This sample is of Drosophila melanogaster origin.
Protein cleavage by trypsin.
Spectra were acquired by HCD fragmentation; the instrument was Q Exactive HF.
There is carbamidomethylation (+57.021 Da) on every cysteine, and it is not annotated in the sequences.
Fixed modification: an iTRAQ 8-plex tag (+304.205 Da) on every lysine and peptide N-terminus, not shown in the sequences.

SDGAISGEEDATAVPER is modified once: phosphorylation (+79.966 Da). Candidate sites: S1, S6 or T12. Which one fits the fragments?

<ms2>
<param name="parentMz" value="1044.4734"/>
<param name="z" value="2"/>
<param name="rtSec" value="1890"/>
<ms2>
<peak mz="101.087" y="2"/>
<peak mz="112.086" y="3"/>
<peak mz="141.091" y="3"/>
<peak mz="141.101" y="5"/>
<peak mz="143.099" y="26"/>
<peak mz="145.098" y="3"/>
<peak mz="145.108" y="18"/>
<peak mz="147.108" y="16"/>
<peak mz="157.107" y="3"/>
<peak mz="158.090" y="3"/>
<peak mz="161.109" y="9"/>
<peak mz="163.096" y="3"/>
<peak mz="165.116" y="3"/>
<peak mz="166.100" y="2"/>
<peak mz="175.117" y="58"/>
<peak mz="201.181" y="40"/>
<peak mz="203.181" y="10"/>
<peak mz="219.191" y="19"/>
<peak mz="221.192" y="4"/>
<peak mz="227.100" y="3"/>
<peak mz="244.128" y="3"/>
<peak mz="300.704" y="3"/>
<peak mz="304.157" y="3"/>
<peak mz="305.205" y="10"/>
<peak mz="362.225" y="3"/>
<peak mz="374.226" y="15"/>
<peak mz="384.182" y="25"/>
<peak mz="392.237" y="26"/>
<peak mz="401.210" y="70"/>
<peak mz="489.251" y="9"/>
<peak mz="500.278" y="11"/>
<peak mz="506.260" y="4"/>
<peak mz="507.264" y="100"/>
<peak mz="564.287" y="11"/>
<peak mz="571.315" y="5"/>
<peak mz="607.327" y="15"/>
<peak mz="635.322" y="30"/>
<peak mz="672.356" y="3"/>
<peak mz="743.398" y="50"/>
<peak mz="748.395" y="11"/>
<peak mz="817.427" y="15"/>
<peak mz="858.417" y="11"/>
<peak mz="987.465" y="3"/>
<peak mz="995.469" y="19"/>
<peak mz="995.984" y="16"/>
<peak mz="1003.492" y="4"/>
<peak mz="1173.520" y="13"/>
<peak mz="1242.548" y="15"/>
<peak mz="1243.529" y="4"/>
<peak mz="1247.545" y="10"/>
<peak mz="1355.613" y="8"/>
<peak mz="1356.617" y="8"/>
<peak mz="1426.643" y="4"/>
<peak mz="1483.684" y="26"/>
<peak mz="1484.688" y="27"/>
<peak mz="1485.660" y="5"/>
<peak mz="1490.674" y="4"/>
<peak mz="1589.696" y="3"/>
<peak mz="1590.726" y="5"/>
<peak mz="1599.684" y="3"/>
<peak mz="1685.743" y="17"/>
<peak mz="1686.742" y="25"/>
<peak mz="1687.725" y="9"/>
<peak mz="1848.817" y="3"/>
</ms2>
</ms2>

The fragment evidence, b1 at 392.237, b2 at 507.264 and b4 at 635.322, agrees with S6 but not with S1. Ion(s) y7 at 743.398, y8 at 858.417 and y11 at 1173.520: match for S6, no match for T12. Result: site S6, SDGAIS(+79.97)GEEDATAVPER.

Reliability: confident, 99%
Annotated peaks:
| m/z | ion |
|---|---|
| 175.117 | y1 |
| 304.157 | y2 |
| 401.210 | y3 |
| 500.278 | y4 |
| 571.315 | y5 |
| 672.356 | y6 |
| 743.398 | y7 |
| 858.417 | y8 |
| 987.465 | y9 |
| 1173.520 | y11 |
| 392.237 | b1 |
| 507.264 | b2 |
| 564.287 | b3 |
| 635.322 | b4 |
| 748.395 | b5 |
| 1687.725 | b14 |
| 157.107 | y1-H2O |
| 158.090 | y1-NH3 |
| 384.182 | y3-NH3 |
| 1242.548 | y12-H3PO4 |
| 1355.613 | y13-H3PO4 |
| 1426.643 | y14-H3PO4 |
| 1483.684 | y15-H3PO4 |
| 489.251 | b2-H2O |
| 817.427 | b6-H3PO4 |
| 1003.492 | b8-H3PO4 |
| 1247.545 | b10-H3PO4 |
| 1490.674 | b13-H3PO4 |
| 607.327 | a4 |
| 995.469 | precursor-H3PO4^2 |
| 227.100 | internal PE |
| 244.128 | internal ATA |
| 112.086 | Imm-R-NH3 |
| 1356.617 | y13-H3PO4 13C |
| 1484.688 | y15-H3PO4 13C |